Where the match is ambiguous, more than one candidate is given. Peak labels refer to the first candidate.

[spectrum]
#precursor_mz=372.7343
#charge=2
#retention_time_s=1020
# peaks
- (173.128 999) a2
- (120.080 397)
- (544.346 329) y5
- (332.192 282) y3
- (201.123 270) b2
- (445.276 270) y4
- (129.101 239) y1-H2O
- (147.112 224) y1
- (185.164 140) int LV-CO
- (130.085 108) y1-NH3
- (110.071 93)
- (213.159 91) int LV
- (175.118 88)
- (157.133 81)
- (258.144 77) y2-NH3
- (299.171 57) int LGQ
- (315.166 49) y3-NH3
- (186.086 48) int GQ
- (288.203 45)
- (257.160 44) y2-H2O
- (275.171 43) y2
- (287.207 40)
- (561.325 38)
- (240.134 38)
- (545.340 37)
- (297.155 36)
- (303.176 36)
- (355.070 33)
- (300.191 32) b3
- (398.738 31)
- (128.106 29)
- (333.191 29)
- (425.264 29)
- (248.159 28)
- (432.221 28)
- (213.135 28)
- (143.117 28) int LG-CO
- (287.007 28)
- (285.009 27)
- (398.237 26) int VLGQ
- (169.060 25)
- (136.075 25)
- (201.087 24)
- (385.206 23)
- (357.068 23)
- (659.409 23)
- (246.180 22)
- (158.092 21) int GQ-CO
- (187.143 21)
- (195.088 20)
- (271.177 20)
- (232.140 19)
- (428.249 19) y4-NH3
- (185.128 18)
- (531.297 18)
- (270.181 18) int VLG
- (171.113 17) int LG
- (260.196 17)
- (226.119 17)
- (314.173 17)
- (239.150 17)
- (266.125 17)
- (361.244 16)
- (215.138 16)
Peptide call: SLVLGQK (prob. 95%)
Modified residues: none; Explained intensity: 68%; Cleavages seen: 5 of 6; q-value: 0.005; Protein: Core histone macro-H2A.2 (MACROH2A2, Q9P0M6); Protein positions: 190-196; Species: Homo sapiens; Order not fixed by the main ion series: S1-L2

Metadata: Biological source: Homo sapiens. The study asks which proteins interact with the deacetylase SIRT7 in human keratinocytes, as part of work on how resveratrol protects skin from radiation injury. SIRT7 was immunoprecipitated from HaCaT cells without irradiation or after 8 Gy X-ray irradiation, and the co-precipitated proteins were identified by LC-MS/MS. Experimental condition: strain: HaCaT; material: keratinocyte cell lysate; medium: DMEM with 10% fetal bovine serum. Digestion protease: trypsin. Acquired on Orbitrap Fusion with HCD.